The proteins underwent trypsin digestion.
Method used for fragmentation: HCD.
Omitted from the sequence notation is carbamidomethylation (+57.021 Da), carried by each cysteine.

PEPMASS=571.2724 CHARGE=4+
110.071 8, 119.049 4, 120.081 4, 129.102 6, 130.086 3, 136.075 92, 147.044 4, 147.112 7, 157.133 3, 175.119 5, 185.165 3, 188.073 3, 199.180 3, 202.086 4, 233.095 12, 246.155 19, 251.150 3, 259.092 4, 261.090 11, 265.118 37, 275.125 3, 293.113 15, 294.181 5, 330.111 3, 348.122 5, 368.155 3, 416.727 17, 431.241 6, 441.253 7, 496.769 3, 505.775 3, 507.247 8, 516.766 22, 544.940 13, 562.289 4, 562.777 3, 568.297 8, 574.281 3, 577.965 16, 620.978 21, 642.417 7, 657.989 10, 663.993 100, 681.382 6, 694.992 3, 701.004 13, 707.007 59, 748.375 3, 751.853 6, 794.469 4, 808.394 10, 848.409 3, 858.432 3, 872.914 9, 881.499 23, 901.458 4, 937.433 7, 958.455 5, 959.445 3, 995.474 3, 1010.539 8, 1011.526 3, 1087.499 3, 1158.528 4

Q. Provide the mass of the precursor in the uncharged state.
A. 2281.060 Da, from (m/z − 1.00728) × 4.

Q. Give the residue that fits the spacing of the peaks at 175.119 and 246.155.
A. Peak-to-peak difference 71.036; matches alanine (A), residue mass 71.037.

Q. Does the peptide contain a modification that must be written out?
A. No modification to report.

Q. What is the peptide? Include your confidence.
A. YEEEVLSREDAEGRLMEAR [99%]

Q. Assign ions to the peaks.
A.
175.12  y1
246.16  y2
416.73  y7++
516.77  y9++
574.28  y10++
507.25  y13+++
544.94  y14+++
577.97  y15+++
620.98  y16+++
663.99  y17+++
707.01  y18+++
293.11  b2
751.85  y13-NH3++
808.39  y14-NH3++
265.12  a2
233.10  internal-ME-CO
259.09  internal-EE
261.09  internal-ME
136.08  Imm-Y

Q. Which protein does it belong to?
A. Neurofilament light polypeptide (NEFL, P07196, Homo sapiens), residues 178 to 196; the same sequence is also encoded elsewhere (other genes: 1).